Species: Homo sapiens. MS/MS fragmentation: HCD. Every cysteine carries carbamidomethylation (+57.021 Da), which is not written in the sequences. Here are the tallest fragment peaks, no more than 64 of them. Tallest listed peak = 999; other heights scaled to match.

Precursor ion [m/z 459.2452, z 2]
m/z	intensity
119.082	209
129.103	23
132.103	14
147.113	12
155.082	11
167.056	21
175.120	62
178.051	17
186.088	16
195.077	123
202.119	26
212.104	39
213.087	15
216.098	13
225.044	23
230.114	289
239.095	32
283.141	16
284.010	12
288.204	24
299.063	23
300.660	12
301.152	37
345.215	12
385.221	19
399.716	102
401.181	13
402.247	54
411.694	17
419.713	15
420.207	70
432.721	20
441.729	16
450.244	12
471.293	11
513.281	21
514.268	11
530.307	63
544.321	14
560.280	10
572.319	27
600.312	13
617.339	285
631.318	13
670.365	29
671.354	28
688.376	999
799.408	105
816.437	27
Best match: TQASQNIR (very high)
Mods: none | Molecular formula: C36H64N14O14 | Theoretical neutral mass: 916.4726 Da | Precursor mass error: +3.5 ppm | Cleavages seen: 7 of 7 | Protein: Pancreatic triacylglycerol lipase (PNLIP, P16233) | Location: 132-139
Peak assignments:
119.082	209	unassigned
129.103	23	unassigned
132.103	14	unassigned
147.113	12	unassigned
155.082	11	unassigned
167.056	21	unassigned
175.120	62	y(1)
178.051	17	unassigned
186.088	16	unassigned
195.077	123	unassigned
202.119	26	a(2)
212.104	39	b(2)-H2O
213.087	15	b(2)-NH3
216.098	13	int(SQ)
225.044	23	unassigned
230.114	289	b(2)
239.095	32	unassigned
283.141	16	b(3)-H2O
284.010	12	unassigned
288.204	24	y(2)
299.063	23	unassigned
300.660	12	y(5)-NH3²⁺
301.152	37	b(3)
345.215	12	unassigned
385.221	19	y(3)-NH3
399.716	102	y(7)-H2O²⁺
401.181	13	int(ASQN)
402.247	54	y(3)
411.694	17	unassigned
419.713	15	unassigned
420.207	70	unassigned
432.721	20	unassigned
441.729	16	unassigned
450.244	12	prec-H2O²⁺
471.293	11	unassigned
513.281	21	y(4)-NH3
514.268	11	unassigned
530.307	63	y(4)
544.321	14	unassigned
560.280	10	unassigned
572.319	27	unassigned
600.312	13	y(5)-NH3
617.339	285	y(5)
631.318	13	unassigned
670.365	29	y(6)-H2O
671.354	28	y(6)-NH3
688.376	999	y(6)
799.408	105	y(7)-NH3
816.437	27	y(7)